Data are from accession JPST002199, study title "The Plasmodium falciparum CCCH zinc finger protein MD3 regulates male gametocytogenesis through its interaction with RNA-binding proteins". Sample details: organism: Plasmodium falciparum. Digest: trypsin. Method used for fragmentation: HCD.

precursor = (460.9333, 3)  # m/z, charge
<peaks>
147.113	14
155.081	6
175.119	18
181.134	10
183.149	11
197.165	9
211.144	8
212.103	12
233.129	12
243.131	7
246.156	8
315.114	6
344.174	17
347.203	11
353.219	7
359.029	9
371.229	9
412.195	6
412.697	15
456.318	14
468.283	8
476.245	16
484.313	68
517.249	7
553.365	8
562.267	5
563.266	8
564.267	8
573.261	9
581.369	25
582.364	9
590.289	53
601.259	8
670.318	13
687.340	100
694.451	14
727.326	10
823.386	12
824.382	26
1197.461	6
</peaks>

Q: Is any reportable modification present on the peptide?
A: No modification to report.

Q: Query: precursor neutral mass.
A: 1379.778 Da = 3 × (m/z − 1.00728).

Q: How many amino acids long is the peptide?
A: It contains 12 residues.

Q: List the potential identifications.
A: KIEIPLPNETAR
Confidence: 99%

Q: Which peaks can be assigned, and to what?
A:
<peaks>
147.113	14 ?
155.081	6 ?
175.119	18 y1
181.134	10 ?
183.149	11 int IP-CO
197.165	9 ?
211.144	8 int IP
212.103	12 int PN
233.129	12 ?
243.131	7 ?
246.156	8 y2
315.114	6 ?
344.174	17 y6++
347.203	11 y3
353.219	7 b3-H2O
359.029	9 ?
371.229	9 b3
412.195	6 ?
412.697	15 ?
456.318	14 a4
468.283	8 ?
476.245	16 y4
484.313	68 b4
517.249	7 ?
553.365	8 ?
562.267	5 ?
563.266	8 ?
564.267	8 ?
573.261	9 y5-NH3
581.369	25 b5
582.364	9 ?
590.289	53 y5
601.259	8 ?
670.318	13 y6-NH3
687.340	100 y6
694.451	14 b6
727.326	10 ?
823.386	12 ?
824.382	26 ?
1197.461	6 ?
</peaks>

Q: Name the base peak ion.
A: Peak at m/z 687.340, assigned y6: the last 6 residues (PNETAR), charge 1+.

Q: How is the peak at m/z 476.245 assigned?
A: It is y4 at m/z 476.245: the last 4 residues (ETAR), charge 1+.

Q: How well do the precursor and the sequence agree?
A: The theoretical value, m/z 460.9330, yields a relative error of +0.6 ppm.

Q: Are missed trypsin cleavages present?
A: Cleavage did not occur after K1; the total is 1.